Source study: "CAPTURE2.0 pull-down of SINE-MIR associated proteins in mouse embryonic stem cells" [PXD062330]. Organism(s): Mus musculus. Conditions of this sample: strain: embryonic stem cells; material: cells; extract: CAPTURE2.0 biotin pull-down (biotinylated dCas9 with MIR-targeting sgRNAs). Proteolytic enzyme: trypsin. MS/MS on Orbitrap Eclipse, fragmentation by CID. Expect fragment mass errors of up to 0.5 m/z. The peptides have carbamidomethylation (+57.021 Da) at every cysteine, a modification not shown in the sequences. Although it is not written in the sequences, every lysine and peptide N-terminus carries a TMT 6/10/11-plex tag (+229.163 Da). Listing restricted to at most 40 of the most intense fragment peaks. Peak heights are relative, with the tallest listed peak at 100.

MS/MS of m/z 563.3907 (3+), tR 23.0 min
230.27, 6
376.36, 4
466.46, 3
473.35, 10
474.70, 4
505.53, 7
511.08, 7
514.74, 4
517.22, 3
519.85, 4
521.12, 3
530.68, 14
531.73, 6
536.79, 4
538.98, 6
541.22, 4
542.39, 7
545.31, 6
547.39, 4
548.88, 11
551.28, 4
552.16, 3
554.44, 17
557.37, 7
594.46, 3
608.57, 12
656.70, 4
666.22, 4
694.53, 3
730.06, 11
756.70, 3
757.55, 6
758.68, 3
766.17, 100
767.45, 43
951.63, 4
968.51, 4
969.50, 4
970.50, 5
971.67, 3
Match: AKVTKPK
ID confidence: 90%
Molecular formula: C67[13C]16H146N14[15N]4O17 | Theoretical neutral mass: 1687.1532 Da | Intensity explained: 11% | Cleavages seen: 4 of 6 | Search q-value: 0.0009
Labelled peaks:
- 376.36: y1
- 466.46: y4++
- 473.35: y2
- 608.57: b5++
- 694.53: y6++
- 757.55: b3
- 758.68: b3 M+1